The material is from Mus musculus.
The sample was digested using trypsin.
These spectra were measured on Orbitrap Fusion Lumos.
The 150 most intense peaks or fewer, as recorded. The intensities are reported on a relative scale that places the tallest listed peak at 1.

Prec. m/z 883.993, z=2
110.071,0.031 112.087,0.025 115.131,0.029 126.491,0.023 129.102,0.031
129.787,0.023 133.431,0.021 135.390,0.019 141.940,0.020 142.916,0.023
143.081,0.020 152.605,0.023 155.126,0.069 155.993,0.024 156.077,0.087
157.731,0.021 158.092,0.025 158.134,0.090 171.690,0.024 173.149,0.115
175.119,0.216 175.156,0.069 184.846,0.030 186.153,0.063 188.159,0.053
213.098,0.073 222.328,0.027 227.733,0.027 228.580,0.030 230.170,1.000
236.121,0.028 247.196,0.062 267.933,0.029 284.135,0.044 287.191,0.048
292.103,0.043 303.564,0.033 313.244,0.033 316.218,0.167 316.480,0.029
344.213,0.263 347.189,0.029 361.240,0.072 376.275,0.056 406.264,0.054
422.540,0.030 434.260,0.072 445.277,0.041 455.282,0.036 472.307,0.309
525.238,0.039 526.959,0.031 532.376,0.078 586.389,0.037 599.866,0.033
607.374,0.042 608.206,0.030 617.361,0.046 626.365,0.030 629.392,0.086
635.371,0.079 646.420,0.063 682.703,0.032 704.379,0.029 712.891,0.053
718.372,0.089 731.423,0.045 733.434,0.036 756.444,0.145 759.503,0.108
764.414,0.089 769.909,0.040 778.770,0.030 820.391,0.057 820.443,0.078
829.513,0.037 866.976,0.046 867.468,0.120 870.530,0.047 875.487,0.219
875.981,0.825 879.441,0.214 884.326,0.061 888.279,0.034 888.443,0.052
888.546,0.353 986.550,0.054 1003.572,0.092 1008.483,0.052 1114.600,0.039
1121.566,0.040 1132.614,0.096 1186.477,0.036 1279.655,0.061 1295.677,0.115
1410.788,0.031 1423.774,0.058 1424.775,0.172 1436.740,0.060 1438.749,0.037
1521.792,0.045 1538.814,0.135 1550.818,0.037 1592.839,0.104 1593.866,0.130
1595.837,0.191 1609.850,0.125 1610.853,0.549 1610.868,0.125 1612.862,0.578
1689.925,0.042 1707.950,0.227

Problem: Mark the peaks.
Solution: 175.12 = y1, 532.38 = y2, 646.42 = y3, 759.50 = y4, 888.55 = y5, 1003.57 = y6, 1132.61 = y7, 1295.68 = y8, 472.31 = b2, 635.37 = b3, 764.41 = b4, 879.44 = b5, 1008.48 = b6, 1121.57 = b7, 158.09 = y1-NH3, 629.39 = y3-NH3, 870.53 = y5-H2O, 986.55 = y6-NH3, 1114.60 = y7-H2O, 455.28 = b2-NH3, 617.36 = b3-H2O, 607.37 = a3, 875.49 = precursor-NH3^2, 112.09 = imm(R-NH3), 230.17 = tag ion

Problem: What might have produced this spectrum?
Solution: NK(tmt)YEDEINK(tmt)R
Posterior probability: 0.99

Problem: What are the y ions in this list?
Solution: y1, y2, y3, y4, y5, y6, y7 and y8.

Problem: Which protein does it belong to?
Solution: Keratin, type II cytoskeletal 79 (Krt79, Q8VED5), residues 228 to 237 (shared; other genes: 7).

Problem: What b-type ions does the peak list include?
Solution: b2, b3, b4, b5, b6 and b7.